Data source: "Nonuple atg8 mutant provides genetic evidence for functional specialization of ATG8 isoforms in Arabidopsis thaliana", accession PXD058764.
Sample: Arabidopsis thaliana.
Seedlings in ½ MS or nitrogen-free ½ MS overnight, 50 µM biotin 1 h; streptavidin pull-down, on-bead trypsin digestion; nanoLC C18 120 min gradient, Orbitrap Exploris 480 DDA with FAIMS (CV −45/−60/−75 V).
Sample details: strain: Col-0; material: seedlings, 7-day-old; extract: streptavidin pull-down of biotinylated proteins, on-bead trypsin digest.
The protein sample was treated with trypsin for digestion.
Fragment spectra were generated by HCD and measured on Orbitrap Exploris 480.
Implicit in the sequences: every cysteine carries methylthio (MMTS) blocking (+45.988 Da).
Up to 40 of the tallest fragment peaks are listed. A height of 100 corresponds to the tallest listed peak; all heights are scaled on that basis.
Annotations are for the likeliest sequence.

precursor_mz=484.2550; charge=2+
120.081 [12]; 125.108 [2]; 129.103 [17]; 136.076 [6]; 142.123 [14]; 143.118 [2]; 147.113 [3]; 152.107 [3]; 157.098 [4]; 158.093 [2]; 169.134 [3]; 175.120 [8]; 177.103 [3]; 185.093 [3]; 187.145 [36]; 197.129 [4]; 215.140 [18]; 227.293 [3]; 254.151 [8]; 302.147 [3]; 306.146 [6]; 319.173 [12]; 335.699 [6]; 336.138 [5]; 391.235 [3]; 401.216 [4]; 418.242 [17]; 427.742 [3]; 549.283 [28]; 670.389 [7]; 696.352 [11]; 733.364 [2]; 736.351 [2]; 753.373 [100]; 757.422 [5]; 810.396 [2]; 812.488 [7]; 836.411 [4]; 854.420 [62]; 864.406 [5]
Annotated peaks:
* 175.120 = y1 +R
* 319.173 = y3 +GS
* 418.242 = y4 +V
* 549.283 = y5 +M
* 696.352 = y6 +F
* 753.373 = y7 +G
* 854.420 = y8 +T
* 215.140 = b2 +IT
* 158.093 = y1-NH3
* 302.147 = y3-NH3
* 736.351 = y7-NH3
* 836.411 = y8-H2O
* 197.129 = b2-H2O
* 254.151 = b3-H2O
* 401.216 = b4-H2O
* 187.145 = a2
* 129.103 = int VG-CO
* 157.098 = int VG
* 306.146 = int TGF
* 336.138 = int GFM
* 120.081 = imm(F)
Hits:
1. ITGFMVGSR [secure]
Mods: none | Calculated mass: 966.4957 Da | Mass error: -0.2 ppm | Intensity explained: 82% | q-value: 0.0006 | Cleavage: one end was not made by the enzyme | Order not fixed by the main ion series: G7-S8